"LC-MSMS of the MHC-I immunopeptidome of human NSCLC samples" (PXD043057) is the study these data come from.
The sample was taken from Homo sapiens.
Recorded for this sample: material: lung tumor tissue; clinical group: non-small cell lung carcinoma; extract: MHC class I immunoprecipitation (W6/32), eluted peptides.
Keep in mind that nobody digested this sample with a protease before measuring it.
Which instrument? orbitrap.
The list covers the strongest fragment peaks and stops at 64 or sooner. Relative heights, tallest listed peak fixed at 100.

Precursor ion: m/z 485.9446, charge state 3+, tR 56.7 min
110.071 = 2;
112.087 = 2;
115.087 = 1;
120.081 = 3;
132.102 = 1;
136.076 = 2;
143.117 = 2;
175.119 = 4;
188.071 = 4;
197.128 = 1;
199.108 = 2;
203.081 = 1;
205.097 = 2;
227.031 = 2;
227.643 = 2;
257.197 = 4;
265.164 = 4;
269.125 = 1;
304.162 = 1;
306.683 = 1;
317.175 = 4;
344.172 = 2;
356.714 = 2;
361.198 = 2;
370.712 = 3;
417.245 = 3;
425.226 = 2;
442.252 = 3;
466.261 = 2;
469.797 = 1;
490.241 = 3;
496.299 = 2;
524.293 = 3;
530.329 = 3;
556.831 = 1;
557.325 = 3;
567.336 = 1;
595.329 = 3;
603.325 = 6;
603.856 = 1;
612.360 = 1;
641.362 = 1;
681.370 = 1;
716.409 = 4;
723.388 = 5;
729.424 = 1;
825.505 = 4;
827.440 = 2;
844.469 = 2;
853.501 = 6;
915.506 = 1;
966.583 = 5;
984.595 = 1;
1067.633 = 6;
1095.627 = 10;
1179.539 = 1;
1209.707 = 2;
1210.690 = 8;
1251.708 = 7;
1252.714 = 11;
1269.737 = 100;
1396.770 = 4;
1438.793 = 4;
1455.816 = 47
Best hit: RERVAQLLERW
Certainty: 99%
Molecular formula: C64H106N22O17; Calculated mass: 1454.8106 Da; Mass error: +0.9 ppm; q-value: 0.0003; Taxon: Homo sapiens; Measured neutral mass: 1454.812 Da; Residues the ladder does not order: R1-R3
Interpreted peaks: 1455.816 = precursor, 1095.627 = b9, 603.325 = y4, 1067.633 = a9, 853.501 = b7, 966.583 = b8, 723.388 = b6-NH3, 716.409 = y5, 825.505 = a7, 524.293 = b4-NH3, 442.252 = b3, 595.329 = b5-NH3, 370.712 = b6^2, 490.241 = y3, 361.198 = y2, 425.226 = b3-NH3, 827.440 = y6-NH3, 344.172 = y2-NH3, 844.469 = y6, 205.097 = y1, 112.087 = imm(R-NH3), 306.683 = b5^2, 641.362 = y10-H2O^2, 915.506 = y7, 269.125 = b2-NH3, 612.360 = b5